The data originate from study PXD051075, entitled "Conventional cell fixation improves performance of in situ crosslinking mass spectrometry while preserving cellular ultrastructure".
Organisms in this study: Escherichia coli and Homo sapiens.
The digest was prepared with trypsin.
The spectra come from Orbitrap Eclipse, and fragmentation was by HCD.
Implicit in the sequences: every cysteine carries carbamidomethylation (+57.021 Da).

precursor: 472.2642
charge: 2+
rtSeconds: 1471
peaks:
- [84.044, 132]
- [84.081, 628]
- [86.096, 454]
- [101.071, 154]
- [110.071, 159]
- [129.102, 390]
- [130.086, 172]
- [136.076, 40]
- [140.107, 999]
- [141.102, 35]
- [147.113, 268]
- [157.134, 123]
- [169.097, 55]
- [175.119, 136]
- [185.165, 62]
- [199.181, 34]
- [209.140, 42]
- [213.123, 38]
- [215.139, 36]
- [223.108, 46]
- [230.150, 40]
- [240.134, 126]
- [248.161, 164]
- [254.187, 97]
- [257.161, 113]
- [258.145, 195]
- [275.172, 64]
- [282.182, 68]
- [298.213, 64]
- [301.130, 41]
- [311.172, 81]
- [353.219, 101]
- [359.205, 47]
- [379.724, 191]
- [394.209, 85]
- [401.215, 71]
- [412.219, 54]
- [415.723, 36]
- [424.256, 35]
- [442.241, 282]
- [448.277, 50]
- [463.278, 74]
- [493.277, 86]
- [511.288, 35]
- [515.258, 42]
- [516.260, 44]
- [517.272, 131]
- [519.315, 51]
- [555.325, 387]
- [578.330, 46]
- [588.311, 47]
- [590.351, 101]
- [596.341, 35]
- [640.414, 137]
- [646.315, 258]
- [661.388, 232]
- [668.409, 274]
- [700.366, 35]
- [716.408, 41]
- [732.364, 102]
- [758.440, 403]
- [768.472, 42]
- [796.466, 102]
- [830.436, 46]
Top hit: LK(prop)ESAPSR
Est. probability: 40%
Measured neutral mass: 942.514 Da
Peaks accounted for: [(175.119, "y1"), (359.205, "y3"), (517.272, "y5"), (646.315, "y6"), (830.436, "y7"), (415.723, "y7++"), (298.213, "b2"), (84.044, "immonium E-H2O"), (86.096, "immonium L/I")]